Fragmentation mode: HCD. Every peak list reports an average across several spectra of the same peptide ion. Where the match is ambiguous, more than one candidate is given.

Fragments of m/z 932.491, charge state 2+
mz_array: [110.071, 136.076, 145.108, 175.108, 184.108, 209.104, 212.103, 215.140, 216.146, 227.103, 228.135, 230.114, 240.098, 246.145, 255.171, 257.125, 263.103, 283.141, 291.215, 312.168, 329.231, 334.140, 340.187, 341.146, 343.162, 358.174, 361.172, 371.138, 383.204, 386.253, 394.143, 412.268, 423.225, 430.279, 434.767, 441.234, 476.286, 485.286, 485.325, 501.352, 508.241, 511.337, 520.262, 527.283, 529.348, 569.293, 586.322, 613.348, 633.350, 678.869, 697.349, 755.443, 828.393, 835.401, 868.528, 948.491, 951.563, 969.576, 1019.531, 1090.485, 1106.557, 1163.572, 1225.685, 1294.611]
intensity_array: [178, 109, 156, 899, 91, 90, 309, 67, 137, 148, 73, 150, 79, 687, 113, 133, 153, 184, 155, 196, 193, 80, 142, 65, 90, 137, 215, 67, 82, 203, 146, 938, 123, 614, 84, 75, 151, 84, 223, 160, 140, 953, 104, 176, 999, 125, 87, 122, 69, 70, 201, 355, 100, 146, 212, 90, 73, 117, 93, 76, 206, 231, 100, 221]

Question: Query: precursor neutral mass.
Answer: 1862.967 Da, where the mass equals 2 times (m/z − 1.00728).

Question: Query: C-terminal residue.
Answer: R, that is, arginine.

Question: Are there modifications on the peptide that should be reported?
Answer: Modified: yes (an iTRAQ 4-plex tag on the N-terminus).

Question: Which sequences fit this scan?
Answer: (+144.10)-ALTVPELTQQMFDAR (confidence 99%)

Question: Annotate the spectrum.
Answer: b(1) 216.146, b(2) 329.231, b(3) 430.279, b(4) 529.348, b(6) 755.443, b(7) 868.528, b(8) 969.576, b(10) 1225.685, b(3)-18 412.268, b(4)-18 511.337, b(8)-18 951.563, a(4) 501.352, int FDA 334.140, int PEL 340.187, int TQQ 358.174, int MFD 394.143, int PELT 441.234, int PELTQ 569.293, int PELTQQ 697.349, intact tag 145.108

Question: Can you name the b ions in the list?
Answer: b1, b2, b3, b4, b6, b7, b8 and b10.

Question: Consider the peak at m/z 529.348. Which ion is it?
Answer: Ion: b(4). m/z: 529.348. Corresponds to the first 4 residues (ALTV), charge 1+.